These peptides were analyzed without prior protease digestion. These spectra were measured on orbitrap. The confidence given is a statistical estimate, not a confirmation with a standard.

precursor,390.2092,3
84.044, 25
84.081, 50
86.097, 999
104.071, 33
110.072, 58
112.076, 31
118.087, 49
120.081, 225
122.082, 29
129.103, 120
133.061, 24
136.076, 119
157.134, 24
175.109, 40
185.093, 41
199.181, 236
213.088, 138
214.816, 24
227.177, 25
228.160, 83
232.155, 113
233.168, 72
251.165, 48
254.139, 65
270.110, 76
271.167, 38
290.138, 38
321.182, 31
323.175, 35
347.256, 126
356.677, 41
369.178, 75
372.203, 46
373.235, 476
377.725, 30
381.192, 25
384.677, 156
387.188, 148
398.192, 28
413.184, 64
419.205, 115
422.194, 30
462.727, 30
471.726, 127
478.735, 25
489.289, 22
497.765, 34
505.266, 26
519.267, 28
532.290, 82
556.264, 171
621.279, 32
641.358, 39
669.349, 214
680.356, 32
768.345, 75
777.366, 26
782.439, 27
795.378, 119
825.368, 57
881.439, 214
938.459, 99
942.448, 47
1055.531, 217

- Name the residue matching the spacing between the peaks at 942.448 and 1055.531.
  The match is leucine or isoleucine (L/I): gap 113.083, residue mass 113.084.

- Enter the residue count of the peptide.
  Peptide length = 10 residues.

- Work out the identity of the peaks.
  m/z 118.087: y1
m/z 175.109: y2
m/z 290.138: y3
m/z 387.188: y4
m/z 680.356: y6
m/z 795.378: y7
m/z 398.192: y7++
m/z 942.448: y8
m/z 471.726: y8++
m/z 1055.531: y9
m/z 227.177: b2
m/z 782.439: b6
m/z 497.765: b8++
m/z 369.178: y4-H2O
m/z 777.366: y7-H2O
m/z 462.727: y8-H2O++
m/z 519.267: y9-H2O++
m/z 199.181: a2
m/z 185.093: int PD-CO
m/z 213.088: int PD
m/z 270.110: int PDG
m/z 419.205: int FDR
m/z 532.290: int LFDR
m/z 556.264: int FDRH
m/z 86.097: imm L/I
m/z 110.072: imm H
m/z 120.081: imm F

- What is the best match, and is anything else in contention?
  LLFDRHPDGV
Assignment confidence: firm, 99%

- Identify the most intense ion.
  m/z 86.097 is labelled imm L/I, which refers to the immonium ion of leucine or isoleucine.

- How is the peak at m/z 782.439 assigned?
  mz=782.439; ion=b6; description=the first 6 residues (LLFDRH), charge 1+

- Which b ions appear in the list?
  b2, b6 and b8.